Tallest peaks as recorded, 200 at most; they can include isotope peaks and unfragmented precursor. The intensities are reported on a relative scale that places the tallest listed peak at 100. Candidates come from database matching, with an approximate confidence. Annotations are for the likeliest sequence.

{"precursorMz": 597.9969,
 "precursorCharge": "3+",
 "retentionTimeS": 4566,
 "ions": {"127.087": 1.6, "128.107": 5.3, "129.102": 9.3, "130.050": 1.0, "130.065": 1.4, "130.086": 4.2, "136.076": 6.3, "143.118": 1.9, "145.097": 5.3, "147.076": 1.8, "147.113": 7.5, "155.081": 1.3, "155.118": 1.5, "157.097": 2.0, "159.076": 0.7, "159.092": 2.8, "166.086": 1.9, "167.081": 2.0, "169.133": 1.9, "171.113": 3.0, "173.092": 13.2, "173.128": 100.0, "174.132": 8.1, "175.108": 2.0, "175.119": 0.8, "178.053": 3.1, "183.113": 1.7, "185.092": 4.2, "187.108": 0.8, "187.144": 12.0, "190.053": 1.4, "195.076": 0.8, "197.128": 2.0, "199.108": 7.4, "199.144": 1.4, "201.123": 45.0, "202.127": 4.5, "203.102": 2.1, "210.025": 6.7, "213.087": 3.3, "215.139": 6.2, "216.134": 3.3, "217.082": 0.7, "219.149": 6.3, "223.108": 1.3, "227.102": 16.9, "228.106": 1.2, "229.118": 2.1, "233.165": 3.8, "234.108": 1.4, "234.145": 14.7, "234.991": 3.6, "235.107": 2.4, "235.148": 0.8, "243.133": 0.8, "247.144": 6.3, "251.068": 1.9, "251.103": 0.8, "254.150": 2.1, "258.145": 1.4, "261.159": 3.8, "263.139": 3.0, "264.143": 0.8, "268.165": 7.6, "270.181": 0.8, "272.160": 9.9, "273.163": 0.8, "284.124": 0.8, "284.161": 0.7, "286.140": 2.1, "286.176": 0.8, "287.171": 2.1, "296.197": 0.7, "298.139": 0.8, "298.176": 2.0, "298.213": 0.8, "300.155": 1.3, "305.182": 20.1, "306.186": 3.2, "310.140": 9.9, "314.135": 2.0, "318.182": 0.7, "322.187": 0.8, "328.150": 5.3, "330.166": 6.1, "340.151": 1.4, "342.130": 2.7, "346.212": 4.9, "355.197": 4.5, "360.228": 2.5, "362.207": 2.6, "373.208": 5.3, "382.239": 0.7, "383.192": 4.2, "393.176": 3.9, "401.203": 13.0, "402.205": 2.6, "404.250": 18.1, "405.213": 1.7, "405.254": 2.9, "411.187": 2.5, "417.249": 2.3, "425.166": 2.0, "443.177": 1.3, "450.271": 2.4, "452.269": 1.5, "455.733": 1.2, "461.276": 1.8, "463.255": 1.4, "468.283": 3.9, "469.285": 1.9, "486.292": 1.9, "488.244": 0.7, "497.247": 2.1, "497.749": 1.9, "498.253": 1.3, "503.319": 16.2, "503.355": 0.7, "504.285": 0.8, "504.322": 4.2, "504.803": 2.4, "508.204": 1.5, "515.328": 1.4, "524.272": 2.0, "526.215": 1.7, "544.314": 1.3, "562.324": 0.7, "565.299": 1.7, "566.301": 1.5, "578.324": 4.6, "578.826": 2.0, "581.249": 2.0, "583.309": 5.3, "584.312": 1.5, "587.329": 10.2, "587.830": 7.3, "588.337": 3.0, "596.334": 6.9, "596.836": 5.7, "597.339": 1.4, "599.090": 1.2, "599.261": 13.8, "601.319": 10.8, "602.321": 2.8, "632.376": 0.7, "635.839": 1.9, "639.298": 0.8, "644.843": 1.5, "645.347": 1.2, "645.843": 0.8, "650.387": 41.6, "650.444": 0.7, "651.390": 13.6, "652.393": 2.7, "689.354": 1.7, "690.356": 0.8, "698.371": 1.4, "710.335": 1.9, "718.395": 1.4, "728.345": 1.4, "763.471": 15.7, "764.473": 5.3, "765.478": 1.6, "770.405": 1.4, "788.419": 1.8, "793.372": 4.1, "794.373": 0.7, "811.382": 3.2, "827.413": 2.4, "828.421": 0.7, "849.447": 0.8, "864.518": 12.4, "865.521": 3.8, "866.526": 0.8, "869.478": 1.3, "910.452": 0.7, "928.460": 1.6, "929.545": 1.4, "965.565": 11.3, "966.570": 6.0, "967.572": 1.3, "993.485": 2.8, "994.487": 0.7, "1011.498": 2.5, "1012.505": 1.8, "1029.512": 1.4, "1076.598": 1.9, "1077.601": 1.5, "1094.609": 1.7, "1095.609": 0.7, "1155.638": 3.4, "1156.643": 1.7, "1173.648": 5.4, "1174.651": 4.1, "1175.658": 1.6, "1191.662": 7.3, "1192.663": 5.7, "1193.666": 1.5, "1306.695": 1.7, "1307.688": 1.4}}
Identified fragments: y1+ = 147.11, y2+ = 234.15, y3+ = 305.18, y4+ = 404.25, y5+ = 503.32, y6+ = 650.39, y7+ = 763.47, y7++ = 382.24, y8+ = 864.52, y9+ = 965.57, y10+ = 1094.61, y11+ = 1191.66, y11++ = 596.33, y12+ = 1306.70, b2+ = 201.12, b3+ = 272.16, b4+ = 373.21, b5+ = 486.29, b6+ = 601.32, b7+ = 698.37, b8+ = 827.41, b9+ = 928.46, b10+ = 1029.51, y1-H2O+ = 129.10, y1-NH3+ = 130.09, y2-H2O+ = 216.13, y3-H2O+ = 287.17, y6-H2O+ = 632.38, y10-H2O+ = 1076.60, y11-H2O+ = 1173.65, y11-H2O++ = 587.33, y12-H2O++ = 644.84, b2-H2O+ = 183.11, b3-H2O+ = 254.15, b4-H2O+ = 355.20, b5-H2O+ = 468.28, b6-H2O+ = 583.31, b9-H2O+ = 910.45, b10-H2O+ = 1011.50, a2+ = 173.13, internal VA-CO = 143.12, internal AT-CO = 145.10, internal AT-H2O = 155.08, internal AS = 159.08, internal VA = 171.11, internal AT = 173.09, internal TT-CO = 175.11, internal DP-CO = 185.09, internal TL-CO = 187.14, internal TL-H2O = 197.13, internal PE-CO = 199.11, internal VV = 199.14, internal TT = 203.10, internal DP = 213.09, internal TL = 215.14, internal FV-CO = 219.15, internal PE = 227.10, internal LD = 229.12, internal LF-CO = 233.17, internal FV = 247.14, internal VAS = 258.15, internal LF = 261.16, internal ATL-H2O = 268.17, internal VVA = 270.18, internal ATL = 286.18, internal PET-H2O = 310.14, internal PET = 328.15, internal TLD = 330.17, internal DPE = 342.13, internal FVV = 346.21, internal LFV = 360.23, internal TLF = 362.21, internal ATLD = 401.20, internal FVVA = 417.25, internal DPET = 443.18, internal TLFV = 461.28, internal TTLF = 463.26, internal PETTLF = 689.35, a2+ isotope = 174.13, b2+ isotope = 202.13, internal PE isotope = 228.11, y2+ isotope = 235.15, b3+ isotope = 273.16, y3+ isotope = 306.19, internal ATLD isotope = 402.21, y4+ isotope = 405.25, b5-H2O+ isotope = 469.29, y5+ isotope = 504.32, b6-H2O+ isotope = 584.31, y11-H2O++ isotope = 587.83, y11-H2O++ 2nd isotope = 588.34, y11++ isotope = 596.84, y11++ 2nd isotope = 597.34, b6+ isotope = 602.32, y12-H2O++ isotope = 645.35, y12-H2O++ 2nd isotope = 645.84, y6+ isotope = 651.39, y6+ 2nd isotope = 652.39, internal PETTLF isotope = 690.36, y7+ isotope = 764.47, y7+ 2nd isotope = 765.48, b8+ isotope = 828.42, y8+ isotope = 865.52, y8+ 2nd isotope = 866.53, y9+ isotope = 966.57, y9+ 2nd isotope = 967.57, b10-H2O+ isotope = 1012.51, y10-H2O+ isotope = 1077.60, y10+ isotope = 1095.61, y11-H2O+ isotope = 1174.65, y11-H2O+ 2nd isotope = 1175.66, y11+ isotope = 1192.66, y11+ 2nd isotope = 1193.67, y12+ isotope = 1307.69
Possible sequences:
1. TVATLDPETTLFVVASK - near certain
Mods: none; Calculated mass: 1790.9666 Da; Mass error: +1.3 ppm; Bond coverage: 15 of 16; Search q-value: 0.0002; Species: Porites lobata; Neutral mass: 1790.969 Da

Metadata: The sample under study is from Porites lobata. Sample details: material: coral fragment; extract: host S9 post-mitochondrial protein fraction, tryptic digest. Proteolysis: trypsin. Which instrument and fragmentation? Q Exactive and HCD.